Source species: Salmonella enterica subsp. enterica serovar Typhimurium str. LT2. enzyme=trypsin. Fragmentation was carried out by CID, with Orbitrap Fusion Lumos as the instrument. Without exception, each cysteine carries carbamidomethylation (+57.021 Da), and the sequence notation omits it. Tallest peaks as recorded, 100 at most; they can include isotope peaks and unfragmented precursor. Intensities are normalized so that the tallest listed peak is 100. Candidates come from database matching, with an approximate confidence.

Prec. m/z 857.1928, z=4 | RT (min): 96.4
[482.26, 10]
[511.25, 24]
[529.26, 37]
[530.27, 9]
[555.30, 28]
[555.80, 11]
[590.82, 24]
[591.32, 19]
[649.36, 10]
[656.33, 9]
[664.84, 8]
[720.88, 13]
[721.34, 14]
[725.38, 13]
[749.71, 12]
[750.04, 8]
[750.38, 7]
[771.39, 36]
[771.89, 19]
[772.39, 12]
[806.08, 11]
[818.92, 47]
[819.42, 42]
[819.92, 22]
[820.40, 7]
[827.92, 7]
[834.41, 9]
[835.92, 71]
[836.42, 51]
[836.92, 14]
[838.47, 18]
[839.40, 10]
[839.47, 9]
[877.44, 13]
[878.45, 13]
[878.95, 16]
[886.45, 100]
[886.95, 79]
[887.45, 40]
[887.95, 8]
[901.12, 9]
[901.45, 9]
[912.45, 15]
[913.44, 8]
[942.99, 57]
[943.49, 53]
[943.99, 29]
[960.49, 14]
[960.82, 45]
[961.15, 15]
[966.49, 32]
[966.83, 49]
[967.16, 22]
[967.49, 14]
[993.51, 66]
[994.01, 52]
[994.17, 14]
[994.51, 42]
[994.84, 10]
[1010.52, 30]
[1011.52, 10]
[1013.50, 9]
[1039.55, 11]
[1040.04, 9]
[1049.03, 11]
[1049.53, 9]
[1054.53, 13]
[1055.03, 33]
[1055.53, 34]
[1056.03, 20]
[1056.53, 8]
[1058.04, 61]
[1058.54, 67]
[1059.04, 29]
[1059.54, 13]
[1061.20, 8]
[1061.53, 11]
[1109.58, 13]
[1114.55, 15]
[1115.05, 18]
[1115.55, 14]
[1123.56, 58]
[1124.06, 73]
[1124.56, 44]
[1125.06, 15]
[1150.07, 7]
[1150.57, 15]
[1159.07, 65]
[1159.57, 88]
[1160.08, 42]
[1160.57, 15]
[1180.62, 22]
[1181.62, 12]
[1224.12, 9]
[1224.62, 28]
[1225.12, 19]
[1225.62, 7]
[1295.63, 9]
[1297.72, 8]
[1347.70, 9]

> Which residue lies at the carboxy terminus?
Lysine [K].

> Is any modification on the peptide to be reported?
No, nothing to report.

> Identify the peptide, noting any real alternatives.
INEATPVIGDVAMETITETIITESTMIGHNPK (confidence 0.90)

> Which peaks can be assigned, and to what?
y_16^2 886.45, y_21^2 M+1 1159.57, y_16^2 M+1 886.95, y_20^2 M+1 1124.06, y_15^2 835.92, y_19^2 M+1 1058.54, y_18^2 993.51, y_21^2 1159.07, y_19^2 1058.04, y_20^2 1123.56, y_17^2 942.99, y_17^2 M+1 943.49, y_18^2 M+1 994.01, y_15^2 M+1 836.42, y_27^3 M+1 966.83, y_20^2 M+2 1124.56, y_18^2 M+2 994.51, y_21^2 M+2 1160.08, y_16^2 M+2 887.45, b_5 529.26, y_27^3 966.49, b_10 1010.52, y_17^2 M+2 943.99, y_19^2 M+2 1059.04, b_5-18 511.25, b_12 1180.62, y_27^3 M+2 967.16, y_20-18^2 M+1 1115.05, b_8 838.47, y_20^2 M+3 1125.06, y_21^2 M+3 1160.57, y_20-18^2 1114.55, y_21-17^2 1150.57, y_15^2 M+2 836.92, y_20-18^2 M+2 1115.55, y_27^3 M+3 967.49, b_7 725.38, y_13^2 720.88, y_16-18^2 877.44, b_11 1109.58, y_19^2 M+3 1059.54, b_12 M+1 1181.62, y_19-18^2 1049.03, y_22^3 806.08, b_10 M+1 1011.52, int PVIGD 482.26, b_8 M+1 839.47, y_19-18^2 M+1 1049.53, b_5 M+1 530.27, y_25^3 901.12, y_25^3 M+1 901.45, y_16^2 M+3 887.95, y_21-18^2 1150.07

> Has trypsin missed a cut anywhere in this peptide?
Missed sites: 0.

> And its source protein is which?
Propanediol dehydratase-reactivating factor large subunit (pduG, O31043, Salmonella typhimurium), residues 73 to 104 (shared; other genes: 18).